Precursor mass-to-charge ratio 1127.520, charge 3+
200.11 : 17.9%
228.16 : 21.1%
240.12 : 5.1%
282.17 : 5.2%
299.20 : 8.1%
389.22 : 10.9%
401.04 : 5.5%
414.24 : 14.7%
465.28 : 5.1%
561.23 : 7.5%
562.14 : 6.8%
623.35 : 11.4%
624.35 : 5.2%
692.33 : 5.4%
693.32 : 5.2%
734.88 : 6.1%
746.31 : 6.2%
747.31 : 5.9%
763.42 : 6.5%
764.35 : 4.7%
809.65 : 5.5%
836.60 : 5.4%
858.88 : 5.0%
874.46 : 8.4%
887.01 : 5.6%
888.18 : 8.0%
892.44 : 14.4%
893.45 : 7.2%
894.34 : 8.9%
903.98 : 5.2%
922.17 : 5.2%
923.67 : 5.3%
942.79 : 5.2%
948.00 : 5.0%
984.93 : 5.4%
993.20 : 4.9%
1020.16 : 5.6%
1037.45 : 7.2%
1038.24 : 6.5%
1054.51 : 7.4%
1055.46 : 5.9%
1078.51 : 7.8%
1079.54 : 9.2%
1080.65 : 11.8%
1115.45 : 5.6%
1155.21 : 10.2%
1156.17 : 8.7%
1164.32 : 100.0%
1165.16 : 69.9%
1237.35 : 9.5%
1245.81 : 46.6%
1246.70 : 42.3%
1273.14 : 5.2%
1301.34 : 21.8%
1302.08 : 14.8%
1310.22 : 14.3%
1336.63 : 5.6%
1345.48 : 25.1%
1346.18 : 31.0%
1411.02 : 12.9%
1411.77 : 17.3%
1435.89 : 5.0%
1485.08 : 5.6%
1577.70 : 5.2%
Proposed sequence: NLADFMAQYPATNVEVAGH(cam)TDSVGPDAYNQK
Assignment confidence: 55%
Alternatives: NLADFMAQYPATNVE(cam)VAGHTDSVGPDAYNQK (prob. 10%); NLADFMAQYPATNVEVAGHTD(cam)SVGPDAYNQK (prob. 5%); another sequence or form (prob. 30%)
These differ only in where the modification sits.
Precursor neutral mass: 3379.538 Da
Peak labels for the leading candidate:
a2 200.11
b2 228.16
b3-NH3 282.17
b3 299.20
y3 389.22
b4 414.24
b5 561.23
y5 623.35
y5 isotope 624.35
b6 692.33
b7-NH3 746.31
b7 763.42
y16++ 858.88
y8 892.44
y8 isotope 893.45
b9-NH3 1037.45
b9 1054.51
b9 isotope 1055.46
y10 1078.51
y21++ 1115.45
y22-H2O++ 1155.21
y22++ 1164.32
y23++ 1245.81
y25++ 1345.48
y26++ 1411.02
y29++ 1577.70

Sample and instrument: Protein cleavage by trypsin. Peptides were fragmented with HCD and the spectra were recorded on Orbitrap Fusion. Fragment m/z values are accurate only to about 0.5.